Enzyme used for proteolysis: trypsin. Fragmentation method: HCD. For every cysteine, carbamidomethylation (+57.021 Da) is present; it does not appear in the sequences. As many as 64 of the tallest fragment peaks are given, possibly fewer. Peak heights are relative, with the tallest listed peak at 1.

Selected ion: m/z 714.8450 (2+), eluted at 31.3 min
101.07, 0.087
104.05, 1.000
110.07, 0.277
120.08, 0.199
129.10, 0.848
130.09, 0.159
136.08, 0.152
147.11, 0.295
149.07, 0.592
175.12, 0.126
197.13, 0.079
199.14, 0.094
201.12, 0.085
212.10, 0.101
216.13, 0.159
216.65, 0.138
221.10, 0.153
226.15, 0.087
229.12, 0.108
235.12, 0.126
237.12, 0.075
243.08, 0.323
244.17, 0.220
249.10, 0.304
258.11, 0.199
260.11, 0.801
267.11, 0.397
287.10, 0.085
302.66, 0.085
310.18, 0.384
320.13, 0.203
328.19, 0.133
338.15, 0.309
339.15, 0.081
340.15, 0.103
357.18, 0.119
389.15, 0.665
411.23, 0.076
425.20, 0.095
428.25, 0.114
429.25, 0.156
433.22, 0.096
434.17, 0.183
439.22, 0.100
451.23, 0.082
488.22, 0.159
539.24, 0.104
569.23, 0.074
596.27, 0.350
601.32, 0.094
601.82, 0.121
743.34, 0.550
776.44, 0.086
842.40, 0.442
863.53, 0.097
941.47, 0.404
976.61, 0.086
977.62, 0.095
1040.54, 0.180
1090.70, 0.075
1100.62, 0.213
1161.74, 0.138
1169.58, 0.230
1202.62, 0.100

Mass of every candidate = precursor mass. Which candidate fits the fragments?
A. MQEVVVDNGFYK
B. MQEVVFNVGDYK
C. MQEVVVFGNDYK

C
Number of matched b and y ions: 10 for A, 10 for B and 12 for C.

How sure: firm
Annotated peaks:
Imm-Q: 101.07
Imm-M: 104.05
Imm-F: 120.08
y1-H2O: 129.10
y1-NH3: 130.09
Imm-Y: 136.08
y1: 147.11
VV internal: 199.14
EV-CO internal: 201.12
EV internal: 229.12
b2-NH3: 243.08
QE internal: 258.11
b2: 260.11
GND internal: 287.10
y2: 310.18
EVV internal: 328.19
QEV internal: 357.18
b3: 389.15
y3: 425.20
FGND internal: 434.17
b4: 488.22
y5: 596.27
y6: 743.34
y7: 842.40
y8: 941.47
y9: 1040.54
y10: 1169.58